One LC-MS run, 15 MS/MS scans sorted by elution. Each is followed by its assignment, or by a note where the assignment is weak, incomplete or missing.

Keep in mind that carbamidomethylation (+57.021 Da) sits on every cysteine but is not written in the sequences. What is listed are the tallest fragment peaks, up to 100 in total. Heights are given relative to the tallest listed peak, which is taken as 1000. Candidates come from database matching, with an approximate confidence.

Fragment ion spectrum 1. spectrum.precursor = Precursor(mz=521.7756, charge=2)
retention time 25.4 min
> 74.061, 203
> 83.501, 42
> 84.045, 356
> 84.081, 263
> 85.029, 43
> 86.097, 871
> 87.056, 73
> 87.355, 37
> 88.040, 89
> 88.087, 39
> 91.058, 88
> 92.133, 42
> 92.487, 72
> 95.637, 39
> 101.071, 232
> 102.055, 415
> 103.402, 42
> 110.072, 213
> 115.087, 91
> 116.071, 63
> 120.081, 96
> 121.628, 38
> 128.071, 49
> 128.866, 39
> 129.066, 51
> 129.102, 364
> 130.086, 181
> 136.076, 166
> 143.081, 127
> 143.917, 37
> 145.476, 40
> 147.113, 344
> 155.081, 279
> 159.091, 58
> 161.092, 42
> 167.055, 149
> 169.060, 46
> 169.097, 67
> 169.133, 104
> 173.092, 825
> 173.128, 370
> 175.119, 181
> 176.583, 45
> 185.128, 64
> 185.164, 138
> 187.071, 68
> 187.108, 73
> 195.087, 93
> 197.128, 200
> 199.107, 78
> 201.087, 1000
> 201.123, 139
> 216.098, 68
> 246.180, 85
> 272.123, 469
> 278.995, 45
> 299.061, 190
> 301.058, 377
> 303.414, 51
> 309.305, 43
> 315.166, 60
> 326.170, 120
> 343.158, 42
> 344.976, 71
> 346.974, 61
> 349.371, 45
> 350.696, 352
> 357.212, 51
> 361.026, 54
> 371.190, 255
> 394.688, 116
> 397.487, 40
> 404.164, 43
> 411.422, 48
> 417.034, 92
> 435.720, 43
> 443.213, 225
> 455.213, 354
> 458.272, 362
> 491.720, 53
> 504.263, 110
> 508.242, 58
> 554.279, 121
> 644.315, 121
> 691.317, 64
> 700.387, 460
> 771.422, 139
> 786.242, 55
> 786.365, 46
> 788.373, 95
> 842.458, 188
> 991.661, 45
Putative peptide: AEAAPVEEVK
Est. probability: 0.99
Theoretical neutral mass: 1041.5342 Da
Precursor mass error: +2.3 ppm
Share of listed intensity explained: 44%
Bonds covered: 6 of 9
Protein's organism: Sparus aurata
Fragment ions: 84.045 (imm. E-H2O); 84.081 (imm. K-NH3); 102.055 (imm. E); 129.102 (y(1)-H2O); 130.086 (y(1)-NH3); 147.113 (y(1)); 173.092 (a(2)); 201.087 (b(2)); 246.180 (y(2)); 272.123 (b(3)); 315.166 (a(4)); 326.170 (internal PVE); 343.158 (b(4)); 350.696 (y(6)²⁺); 357.212 (y(3)-H2O); 455.213 (internal PVEE); 504.263 (y(4)); 554.279 (internal PVEEV); 700.387 (y(6)); 771.422 (y(7)); 842.458 (y(8))

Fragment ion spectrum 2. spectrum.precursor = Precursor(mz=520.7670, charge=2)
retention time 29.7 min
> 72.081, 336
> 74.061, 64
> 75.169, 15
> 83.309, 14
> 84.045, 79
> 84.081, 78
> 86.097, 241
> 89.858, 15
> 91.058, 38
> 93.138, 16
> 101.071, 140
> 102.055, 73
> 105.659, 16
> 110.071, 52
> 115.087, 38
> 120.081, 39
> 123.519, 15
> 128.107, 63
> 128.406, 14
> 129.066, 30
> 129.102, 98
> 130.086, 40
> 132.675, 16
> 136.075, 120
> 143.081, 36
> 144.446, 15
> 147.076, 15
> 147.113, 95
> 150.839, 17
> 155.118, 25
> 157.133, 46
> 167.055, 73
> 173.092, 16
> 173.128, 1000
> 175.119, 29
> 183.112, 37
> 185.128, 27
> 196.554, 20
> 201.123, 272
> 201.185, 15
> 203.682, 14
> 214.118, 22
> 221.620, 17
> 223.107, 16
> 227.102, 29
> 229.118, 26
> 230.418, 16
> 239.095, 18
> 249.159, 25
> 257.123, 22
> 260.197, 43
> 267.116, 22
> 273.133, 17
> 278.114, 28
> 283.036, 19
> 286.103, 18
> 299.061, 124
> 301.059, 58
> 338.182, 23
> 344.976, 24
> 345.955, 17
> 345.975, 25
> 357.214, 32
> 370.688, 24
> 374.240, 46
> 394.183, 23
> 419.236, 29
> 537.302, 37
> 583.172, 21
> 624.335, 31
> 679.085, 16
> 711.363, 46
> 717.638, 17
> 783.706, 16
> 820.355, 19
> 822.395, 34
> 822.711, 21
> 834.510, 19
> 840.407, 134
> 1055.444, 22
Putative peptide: TVESSYNLK
Est. probability: 0.99
Theoretical neutral mass: 1039.5186 Da
Precursor mass error: +0.8 ppm
Share of listed intensity explained: 65%
Bonds covered: 7 of 8
Protein's organism: Sparus aurata
Fragment ions: 72.081 (imm. V); 74.061 (a(1)); 84.045 (imm. E-H2O); 84.081 (imm. K-NH3); 86.097 (imm. L/I); 102.055 (imm. E); 129.102 (y(1)-H2O); 130.086 (y(1)-NH3); 136.075 (imm. Y); 147.113 (y(1)); 173.128 (a(2)); 183.112 (b(2)-H2O); 201.123 (b(2)); 229.118 (internal VE); 260.197 (y(2)); 278.114 (internal YN); 357.214 (y(3)-NH3); 374.240 (y(3)); 537.302 (y(4)); 624.335 (y(5)); 711.363 (y(6)); 822.395 (y(7)-H2O); 840.407 (y(7))

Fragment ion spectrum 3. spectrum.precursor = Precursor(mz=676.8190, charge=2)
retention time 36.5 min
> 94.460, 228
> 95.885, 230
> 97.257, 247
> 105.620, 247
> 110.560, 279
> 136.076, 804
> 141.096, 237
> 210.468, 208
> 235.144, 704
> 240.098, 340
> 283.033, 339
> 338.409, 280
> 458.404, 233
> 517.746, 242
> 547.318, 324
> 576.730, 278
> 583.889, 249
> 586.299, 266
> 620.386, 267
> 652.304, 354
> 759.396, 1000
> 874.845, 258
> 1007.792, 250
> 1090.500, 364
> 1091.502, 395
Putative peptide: VYESDPDASTLR
Est. probability: 0.90
Theoretical neutral mass: 1351.6256 Da
Precursor mass error: -1.6 ppm
Share of listed intensity explained: 42%
Bonds covered: 3 of 11
Protein's organism: Sparus aurata
Fragment ions: 136.076 (imm. Y); 235.144 (a(2)); 547.318 (y(5)); 759.396 (y(7)); 1090.500 (y(10)); 1091.502 (y(10)+i)

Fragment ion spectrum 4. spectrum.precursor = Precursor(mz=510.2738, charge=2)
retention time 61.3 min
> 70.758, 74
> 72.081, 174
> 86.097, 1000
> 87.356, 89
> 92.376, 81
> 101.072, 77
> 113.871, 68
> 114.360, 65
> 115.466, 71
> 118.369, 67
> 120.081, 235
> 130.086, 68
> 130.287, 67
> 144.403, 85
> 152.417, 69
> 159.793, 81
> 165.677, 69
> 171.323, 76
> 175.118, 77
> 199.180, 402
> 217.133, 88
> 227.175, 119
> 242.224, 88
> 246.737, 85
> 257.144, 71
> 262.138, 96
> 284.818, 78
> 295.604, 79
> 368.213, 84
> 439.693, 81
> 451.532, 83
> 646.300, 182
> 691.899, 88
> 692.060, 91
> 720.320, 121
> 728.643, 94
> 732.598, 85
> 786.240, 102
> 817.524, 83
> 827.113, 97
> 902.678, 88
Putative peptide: IIFPTADDK
Est. probability: 0.90
Theoretical neutral mass: 1018.5335 Da
Precursor mass error: -0.5 ppm
Share of listed intensity explained: 42%
Bonds covered: 3 of 8
Protein's organism: Sparus aurata
Fragment ions: 86.097 (imm. L/I); 120.081 (imm. F); 130.086 (y(1)-NH3); 199.180 (a(2)); 227.175 (b(2)); 262.138 (y(2)); 646.300 (y(6))

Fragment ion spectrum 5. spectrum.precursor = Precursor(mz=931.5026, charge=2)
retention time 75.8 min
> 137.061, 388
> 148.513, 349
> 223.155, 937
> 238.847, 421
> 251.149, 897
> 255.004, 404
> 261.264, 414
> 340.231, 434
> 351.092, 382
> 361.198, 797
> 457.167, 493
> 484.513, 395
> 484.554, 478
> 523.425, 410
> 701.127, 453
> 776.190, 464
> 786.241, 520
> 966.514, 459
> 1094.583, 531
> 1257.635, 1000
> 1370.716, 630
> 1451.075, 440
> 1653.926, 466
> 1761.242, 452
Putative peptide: HLQIIYQINQAHLDR
Est. probability: 0.90
Theoretical neutral mass: 1860.9959 Da
Precursor mass error: -2.8 ppm
Share of listed intensity explained: 42%
Bonds covered: 5 of 14
Protein's organism: Sparus aurata
Fragment ions: 223.155 (a(2)); 251.149 (b(2)); 361.198 (b(3)-H2O); 966.514 (y(8)); 1094.583 (y(9)); 1257.635 (y(10)); 1370.716 (y(11))

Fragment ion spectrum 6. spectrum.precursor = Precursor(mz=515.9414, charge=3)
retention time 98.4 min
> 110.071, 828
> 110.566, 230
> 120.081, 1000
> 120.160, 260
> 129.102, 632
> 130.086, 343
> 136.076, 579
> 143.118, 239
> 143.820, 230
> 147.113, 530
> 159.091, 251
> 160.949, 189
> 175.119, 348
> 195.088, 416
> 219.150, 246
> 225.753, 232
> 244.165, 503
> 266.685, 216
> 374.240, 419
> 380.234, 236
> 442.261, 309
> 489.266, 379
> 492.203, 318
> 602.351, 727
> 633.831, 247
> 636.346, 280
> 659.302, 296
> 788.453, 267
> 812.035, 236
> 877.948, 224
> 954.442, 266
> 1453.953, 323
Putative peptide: VFGHSMVSVLDGGLK
Est. probability: 0.90
Theoretical neutral mass: 1544.8021 Da
Precursor mass error: +0.2 ppm
Share of listed intensity explained: 52%
Bonds covered: 6 of 14
Protein's organism: Sparus aurata
Fragment ions: 110.071 (imm. H); 120.081 (imm. F); 129.102 (y(1)-H2O); 130.086 (y(1)-NH3); 147.113 (y(1)); 195.088 (internal GH); 219.150 (a(2)); 374.240 (y(4)); 489.266 (y(5)); 602.351 (y(6)); 659.302 (b(6)); 788.453 (y(8))

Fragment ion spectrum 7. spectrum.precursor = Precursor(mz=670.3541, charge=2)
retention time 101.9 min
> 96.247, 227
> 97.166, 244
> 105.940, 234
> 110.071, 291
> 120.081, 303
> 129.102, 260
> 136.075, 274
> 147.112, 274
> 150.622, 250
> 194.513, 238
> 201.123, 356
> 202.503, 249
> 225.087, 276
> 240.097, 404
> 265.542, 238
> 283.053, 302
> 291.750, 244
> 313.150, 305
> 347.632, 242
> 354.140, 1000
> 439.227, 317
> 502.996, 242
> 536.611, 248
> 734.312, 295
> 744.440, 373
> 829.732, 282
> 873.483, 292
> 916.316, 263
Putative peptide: (pyro)-QQNLELFSHLK
Est. probability: 0.99
Theoretical neutral mass: 1338.6932 Da
Precursor mass error: +0.3 ppm
Share of listed intensity explained: 38%
Bonds covered: 5 of 10
Protein's organism: Sparus aurata
Fragment ions: 110.071 (imm. H); 120.081 (imm. F); 129.102 (y(1)-H2O); 147.112 (y(1)); 240.097 (b(2)); 354.140 (b(3)); 744.440 (y(6)); 873.483 (y(7))

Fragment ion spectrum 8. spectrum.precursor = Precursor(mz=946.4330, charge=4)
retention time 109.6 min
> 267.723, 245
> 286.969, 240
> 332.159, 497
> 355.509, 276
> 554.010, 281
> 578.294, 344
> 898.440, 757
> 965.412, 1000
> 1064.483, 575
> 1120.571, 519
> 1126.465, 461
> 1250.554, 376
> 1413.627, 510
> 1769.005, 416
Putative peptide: IPAYFVTVNDPSVKPGEDMDGHYWVSGSTEEEAR
Est. probability: 0.60
Fragment ions: 332.159 (internal PAY); 578.294 (internal PAYFV); 965.412 (y(9)); 1064.483 (y(10)); 1120.571 (b(10)); 1126.465 (y(20)²⁺); 1250.554 (y(11)); 1413.627 (y(12))

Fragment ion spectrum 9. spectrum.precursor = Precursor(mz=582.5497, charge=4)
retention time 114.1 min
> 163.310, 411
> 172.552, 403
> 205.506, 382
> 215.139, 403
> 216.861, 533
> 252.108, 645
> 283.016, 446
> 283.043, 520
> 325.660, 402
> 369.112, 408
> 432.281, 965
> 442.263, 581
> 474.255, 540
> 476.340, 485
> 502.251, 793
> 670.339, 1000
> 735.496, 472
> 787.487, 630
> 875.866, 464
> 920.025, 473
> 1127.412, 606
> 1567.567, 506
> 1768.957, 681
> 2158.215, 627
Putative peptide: HNHLPAPWSQADGEELLTLAK
Est. probability: 0.90
Theoretical neutral mass: 2326.1706 Da
Precursor mass error: -0.4 ppm
Share of listed intensity explained: 34%
Bonds covered: 5 of 20
Protein's organism: Sparus aurata
Fragment ions: 252.108 (b(2)); 432.281 (y(4)); 474.255 (a(4)); 502.251 (b(4)); 670.339 (b(6)); 787.487 (y(7))

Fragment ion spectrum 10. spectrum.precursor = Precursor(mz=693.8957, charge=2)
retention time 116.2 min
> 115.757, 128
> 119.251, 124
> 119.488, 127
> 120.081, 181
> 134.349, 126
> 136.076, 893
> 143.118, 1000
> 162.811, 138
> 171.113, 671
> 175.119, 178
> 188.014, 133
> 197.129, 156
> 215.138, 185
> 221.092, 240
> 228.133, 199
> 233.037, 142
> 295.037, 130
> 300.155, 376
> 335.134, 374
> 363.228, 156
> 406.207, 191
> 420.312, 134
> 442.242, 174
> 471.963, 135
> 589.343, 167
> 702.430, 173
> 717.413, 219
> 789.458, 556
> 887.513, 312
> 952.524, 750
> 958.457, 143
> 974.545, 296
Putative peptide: GIEISGLTLNLEK
Est. probability: 0.90
Theoretical neutral mass: 1385.7766 Da
Precursor mass error: +0.2 ppm
Share of listed intensity explained: 32%
Bonds covered: 5 of 12
Protein's organism: Sparus aurata
Fragment ions: 143.118 (a(2)); 171.113 (b(2)); 300.155 (b(3)); 717.413 (y(6)); 887.513 (y(8)); 974.545 (y(9))

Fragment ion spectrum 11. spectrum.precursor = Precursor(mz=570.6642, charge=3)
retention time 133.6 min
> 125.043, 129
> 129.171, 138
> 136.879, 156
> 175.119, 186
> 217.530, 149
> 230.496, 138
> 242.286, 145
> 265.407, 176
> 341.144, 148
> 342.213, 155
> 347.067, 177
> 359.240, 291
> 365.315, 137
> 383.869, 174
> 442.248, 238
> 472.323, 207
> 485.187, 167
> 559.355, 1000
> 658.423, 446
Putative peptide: LPIVNEEGSLVSIIAR
Est. probability: 0.90
Theoretical neutral mass: 1708.9723 Da
Precursor mass error: -0.9 ppm
Share of listed intensity explained: 52%
Bonds covered: 5 of 15
Protein's organism: Sparus aurata
Fragment ions: 175.119 (y(1)); 342.213 (y(3)-NH3); 359.240 (y(3)); 472.323 (y(4)); 559.355 (y(5)); 658.423 (y(6))

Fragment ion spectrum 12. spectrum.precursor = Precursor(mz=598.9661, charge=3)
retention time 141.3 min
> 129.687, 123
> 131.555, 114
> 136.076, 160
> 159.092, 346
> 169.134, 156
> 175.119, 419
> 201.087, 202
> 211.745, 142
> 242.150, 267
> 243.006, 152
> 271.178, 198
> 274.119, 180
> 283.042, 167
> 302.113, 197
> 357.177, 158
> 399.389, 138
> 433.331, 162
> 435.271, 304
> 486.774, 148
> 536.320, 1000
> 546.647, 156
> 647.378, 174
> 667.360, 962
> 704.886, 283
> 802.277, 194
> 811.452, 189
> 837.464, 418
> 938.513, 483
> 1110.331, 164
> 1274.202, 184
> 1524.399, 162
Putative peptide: LQDWNAETGLMTFIR
Est. probability: 0.99
Theoretical neutral mass: 1793.8771 Da
Precursor mass error: -0.3 ppm
Share of listed intensity explained: 63%
Bonds covered: 8 of 14
Protein's organism: Sparus aurata
Fragment ions: 159.092 (imm. W); 175.119 (y(1)); 201.087 (internal AE); 242.150 (b(2)); 271.178 (y(2)-NH3); 274.119 (internal DW-CO); 302.113 (internal DW); 357.177 (b(3)); 435.271 (y(3)); 536.320 (y(4)); 667.360 (y(5)); 837.464 (y(7)); 938.513 (y(8))

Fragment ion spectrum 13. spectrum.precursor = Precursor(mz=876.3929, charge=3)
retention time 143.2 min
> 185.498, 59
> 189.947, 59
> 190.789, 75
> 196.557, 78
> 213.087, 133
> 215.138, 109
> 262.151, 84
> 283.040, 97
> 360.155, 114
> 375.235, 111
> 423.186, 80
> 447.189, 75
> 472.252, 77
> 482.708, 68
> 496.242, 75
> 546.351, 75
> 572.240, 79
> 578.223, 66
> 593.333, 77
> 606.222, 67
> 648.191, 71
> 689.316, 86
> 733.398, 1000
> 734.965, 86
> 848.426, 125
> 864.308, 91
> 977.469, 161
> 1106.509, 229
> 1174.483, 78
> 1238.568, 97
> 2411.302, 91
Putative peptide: EIESMVLNDPDFMEEDPNFLSR
Est. probability: 0.90
Theoretical neutral mass: 2626.1567 Da
Precursor mass error: +0.1 ppm
Share of listed intensity explained: 63%
Bonds covered: 7 of 21
Protein's organism: Sparus aurata
Fragment ions: 213.087 (internal DP); 215.138 (a(2)); 262.151 (y(2)); 360.155 (internal PDF); 375.235 (y(3)); 447.189 (internal ESMV); 472.252 (internal PNFL); 572.240 (b(5)-H2O); 689.316 (b(6)); 733.398 (y(6)); 848.426 (y(7)); 977.469 (y(8)); 1106.509 (y(9))

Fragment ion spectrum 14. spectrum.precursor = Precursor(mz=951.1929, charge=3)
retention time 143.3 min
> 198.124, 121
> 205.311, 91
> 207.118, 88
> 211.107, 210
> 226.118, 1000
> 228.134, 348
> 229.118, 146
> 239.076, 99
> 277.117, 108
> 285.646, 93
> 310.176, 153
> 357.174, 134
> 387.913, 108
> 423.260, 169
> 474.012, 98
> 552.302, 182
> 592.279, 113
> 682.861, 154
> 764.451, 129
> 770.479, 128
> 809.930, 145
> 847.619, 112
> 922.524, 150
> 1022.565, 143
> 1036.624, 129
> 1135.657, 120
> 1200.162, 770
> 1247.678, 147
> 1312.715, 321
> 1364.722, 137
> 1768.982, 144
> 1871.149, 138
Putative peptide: VQPQPVSARPTVVDINDLASLVEIYK
Est. probability: 0.90
Theoretical neutral mass: 2850.5491 Da
Precursor mass error: +2.7 ppm
Share of listed intensity explained: 40%
Bonds covered: 7 of 25
Protein's organism: Sparus aurata
Fragment ions: 211.107 (b(2)-NH3); 228.134 (b(2)); 310.176 (y(2)); 423.260 (y(3)); 552.302 (y(4)); 764.451 (y(6)); 922.524 (y(8)); 1200.162 (y(22)²⁺); 1312.715 (y(24)²⁺)

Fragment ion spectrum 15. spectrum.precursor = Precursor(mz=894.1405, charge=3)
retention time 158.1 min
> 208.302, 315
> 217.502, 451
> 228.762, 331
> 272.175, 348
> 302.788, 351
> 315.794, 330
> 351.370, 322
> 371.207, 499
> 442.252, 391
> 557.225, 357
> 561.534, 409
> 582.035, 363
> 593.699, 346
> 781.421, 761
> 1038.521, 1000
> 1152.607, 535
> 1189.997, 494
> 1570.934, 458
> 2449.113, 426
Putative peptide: LWAVANILTTMDTVIQETIQYTR
Est. probability: 0.60
Fragment ions: 272.175 (a(2)); 371.207 (b(3)); 781.421 (y(6)); 1038.521 (y(8))

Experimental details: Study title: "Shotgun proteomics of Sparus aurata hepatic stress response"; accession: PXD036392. Source species: Sparus aurata. Liver proteins extracted in urea/thiourea/CHAPS, cleaned up, SP3 digestion with Trypsin/LysC; 500 ng peptides on nanoLC (50 cm C18 EASY-Spray) coupled to Q Exactive, positive-mode DDA top-10 HCD, label-free. Conditions of this sample: material: liver; trial: overcrowding; time: 54 days. Protease for the digest: trypsin. MS instrument: Q Exactive.